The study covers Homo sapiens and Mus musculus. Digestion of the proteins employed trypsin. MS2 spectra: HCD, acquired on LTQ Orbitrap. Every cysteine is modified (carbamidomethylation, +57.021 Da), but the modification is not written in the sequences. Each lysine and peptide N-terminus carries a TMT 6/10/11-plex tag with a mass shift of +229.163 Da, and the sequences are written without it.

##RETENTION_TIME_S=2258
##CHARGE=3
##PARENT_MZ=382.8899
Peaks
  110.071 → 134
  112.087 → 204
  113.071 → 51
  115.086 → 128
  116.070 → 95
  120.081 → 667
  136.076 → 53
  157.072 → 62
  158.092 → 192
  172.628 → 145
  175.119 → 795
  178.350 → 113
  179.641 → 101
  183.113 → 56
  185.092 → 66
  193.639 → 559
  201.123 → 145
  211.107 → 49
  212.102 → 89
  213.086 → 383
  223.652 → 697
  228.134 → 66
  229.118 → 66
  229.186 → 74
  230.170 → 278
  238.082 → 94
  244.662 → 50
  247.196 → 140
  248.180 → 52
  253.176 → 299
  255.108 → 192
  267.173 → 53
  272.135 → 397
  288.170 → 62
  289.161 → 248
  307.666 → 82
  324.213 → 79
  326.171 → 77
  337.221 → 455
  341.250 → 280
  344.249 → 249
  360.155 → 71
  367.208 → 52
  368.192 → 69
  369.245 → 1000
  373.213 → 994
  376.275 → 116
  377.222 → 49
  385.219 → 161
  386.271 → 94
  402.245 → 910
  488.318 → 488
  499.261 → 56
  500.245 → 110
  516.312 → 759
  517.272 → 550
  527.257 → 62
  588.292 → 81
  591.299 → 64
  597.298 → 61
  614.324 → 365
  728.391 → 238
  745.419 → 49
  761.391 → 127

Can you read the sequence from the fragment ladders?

The 3+ precursor ion, m/z 382.8899, has neutral mass 1145.648 Da.

y series, read from the C-terminus, beginning at water plus a proton (19.018):
y1 175.119: +156.101 = R
y2 289.161: +114.042 = N
y3 402.245: +113.084 = L/I
y4 517.272: +115.027 = D
y5 614.324: +97.052 = P
y6 761.391: +147.067 = F
Between the last y ion and the whole peptide (MH+): 385.26 = R with the terminal +229.16

With a proton (1.007) as the starting point, the b ladder from the N-terminus reads:
b1 386.271: +385.264 = R with the terminal +229.16
b 745.419: +359.148 = residues not identified by this step
Gap from the last b ion to MH+ - H2O: 383.23 = residues not identified by this step

The peptide matched here is RFPDLNR; its mass is calculated as 1145.651 Da. Note that the steps do not separate L from I.

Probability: 0.99
Ions assigned: 112.087 is imm R-NH3 | 120.081 is imm F | 158.092 is y1-NH3 | 175.119 is y1 | 185.092 is PD-CO internal | 193.639 is b1(2+) | 201.123 is DL-CO internal | 213.086 is PD internal | 228.134 is LN internal | 229.118 is DL internal | 230.170 is tag ion | 267.173 is b2(2+) | 272.135 is y2-NH3 | 289.161 is y2 | 307.666 is y5(2+) | 326.171 is PDL internal | 360.155 is FPD internal | 373.213 is b4(2+) | 385.219 is y3-NH3 | 386.271 is b1 | 402.245 is y3 | 499.261 is y4-H2O | 500.245 is y4-NH3 | 516.312 is b2-NH3 | 517.272 is y4 | 597.298 is y5-NH3 | 614.324 is y5 | 728.391 is b4-NH3 | 745.419 is b4 | 761.391 is y6